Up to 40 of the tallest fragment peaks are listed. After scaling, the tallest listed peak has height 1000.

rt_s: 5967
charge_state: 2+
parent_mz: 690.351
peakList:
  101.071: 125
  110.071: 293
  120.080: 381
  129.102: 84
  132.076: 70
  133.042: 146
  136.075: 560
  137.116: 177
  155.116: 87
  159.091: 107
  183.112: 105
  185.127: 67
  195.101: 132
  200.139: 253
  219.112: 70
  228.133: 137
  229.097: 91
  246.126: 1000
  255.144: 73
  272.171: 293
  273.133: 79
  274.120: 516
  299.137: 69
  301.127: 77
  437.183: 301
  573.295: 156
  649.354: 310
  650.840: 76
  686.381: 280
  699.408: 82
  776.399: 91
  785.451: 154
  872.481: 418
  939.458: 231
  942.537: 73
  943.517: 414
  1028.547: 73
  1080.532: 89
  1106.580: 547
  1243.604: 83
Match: C[Carbamidomethyl]LYASVLTAQ[Deamidated]PR (prob. 0.99)
Modifications: carbamidomethylation on C1 and deamidation on Q10; Explained intensity: 58%; Bond coverage: 7 of 11; Measured neutral mass: 1378.687 Da; Order not fixed by the main ion series: C1-L2, T8-Q10, P11-R12
What each peak is: a1 at 133.042; immonium Y at 136.075; a2 at 246.126; y2-17 at 255.144; y2 at 272.171; b2 at 274.120; b3 at 437.183; y5 at 573.295; y6 at 686.381; y7 at 785.451; y8 at 872.481; y9 at 943.517; y10 at 1106.580

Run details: Material from Homo sapiens was analysed. Sample details: material: cultured cells; method: SILAC triplex (light, medium, heavy), Q Exactive HCD DDA; mixed cell types: embryonic stem cells, embryonic stem cell-derived MSC, bone marrow-derived MSC; extract: nuclear protein fraction; fraction: 11. Digestion enzyme: trypsin. Fragment ions were generated by HCD.